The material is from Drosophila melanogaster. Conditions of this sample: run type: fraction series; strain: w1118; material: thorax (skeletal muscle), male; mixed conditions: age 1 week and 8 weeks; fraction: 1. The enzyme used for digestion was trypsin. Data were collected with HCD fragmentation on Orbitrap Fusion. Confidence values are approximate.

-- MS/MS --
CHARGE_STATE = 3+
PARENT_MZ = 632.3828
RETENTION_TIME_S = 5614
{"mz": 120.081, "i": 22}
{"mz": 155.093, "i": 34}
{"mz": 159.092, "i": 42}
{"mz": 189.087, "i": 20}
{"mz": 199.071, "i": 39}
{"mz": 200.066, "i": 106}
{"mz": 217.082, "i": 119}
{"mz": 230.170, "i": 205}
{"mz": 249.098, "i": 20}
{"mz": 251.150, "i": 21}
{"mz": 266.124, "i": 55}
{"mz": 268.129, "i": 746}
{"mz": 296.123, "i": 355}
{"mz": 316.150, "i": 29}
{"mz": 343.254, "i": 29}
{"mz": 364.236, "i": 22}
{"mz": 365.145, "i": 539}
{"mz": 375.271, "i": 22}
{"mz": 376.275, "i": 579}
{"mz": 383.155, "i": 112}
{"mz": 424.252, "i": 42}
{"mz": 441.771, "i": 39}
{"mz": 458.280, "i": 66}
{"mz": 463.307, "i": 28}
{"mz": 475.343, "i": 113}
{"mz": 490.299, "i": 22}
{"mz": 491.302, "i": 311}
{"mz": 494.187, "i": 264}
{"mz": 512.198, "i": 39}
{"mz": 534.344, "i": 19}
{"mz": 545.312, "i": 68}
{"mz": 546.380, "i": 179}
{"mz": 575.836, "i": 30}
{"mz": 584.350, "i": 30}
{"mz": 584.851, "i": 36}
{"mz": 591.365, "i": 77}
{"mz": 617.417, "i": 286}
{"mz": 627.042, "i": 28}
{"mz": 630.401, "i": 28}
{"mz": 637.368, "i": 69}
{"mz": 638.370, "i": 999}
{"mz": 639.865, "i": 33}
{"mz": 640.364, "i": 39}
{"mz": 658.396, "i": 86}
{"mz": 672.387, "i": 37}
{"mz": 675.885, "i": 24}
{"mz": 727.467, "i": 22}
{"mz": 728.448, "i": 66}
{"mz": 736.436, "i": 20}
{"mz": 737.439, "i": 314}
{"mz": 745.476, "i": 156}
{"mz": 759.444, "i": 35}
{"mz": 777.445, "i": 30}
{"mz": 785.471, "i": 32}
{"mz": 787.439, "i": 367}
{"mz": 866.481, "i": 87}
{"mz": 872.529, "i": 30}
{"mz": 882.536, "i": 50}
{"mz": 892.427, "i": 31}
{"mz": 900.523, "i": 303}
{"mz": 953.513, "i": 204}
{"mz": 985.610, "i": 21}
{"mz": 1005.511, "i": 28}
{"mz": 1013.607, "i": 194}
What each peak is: tag ion = 230.170; int. DSI = 316.150; b1 = 343.254; int. LLH = 364.236; y1 = 376.275; y6^2+ = 441.771; b2 = 458.280; y2 = 475.343; b3 = 545.312; y3 = 546.380; b8^2+ = 575.836; y4 = 617.417; a4 = 630.401; b9^2+ = 639.865; b9^2+ iso1 = 640.364; b4 = 658.396; y5-NH3 = 728.448; y5 = 745.476; a5 = 759.444; b5 = 787.439; a6 = 872.529; y6 = 882.536; b6 = 900.523; a7 = 985.610; b7 = 1013.607
Hits:
1) [TMT6plex]-LDSIELLHQAAVK[TMT6plex] - very strong, 99%
Molecular formula: C80[13C]8H149N19[15N]2O24
Monoisotopic mass: 1894.1293 Da
Error: -1.5 ppm
Matched intensity: 38%
Species: Drosophila melanogaster
Neutral mass: 1894.127 Da
Order not shown by the fragments: none
Probable second peptide in the scan: [TMT6plex]-TIEM[Oxidation]DGLLWGASK[TMT6plex] (3+, m/z 632.35): y2 = 463.307; y3 = 534.344; y4 = 591.365; y5 = 777.445; b6 = 892.427; b7 = 1005.511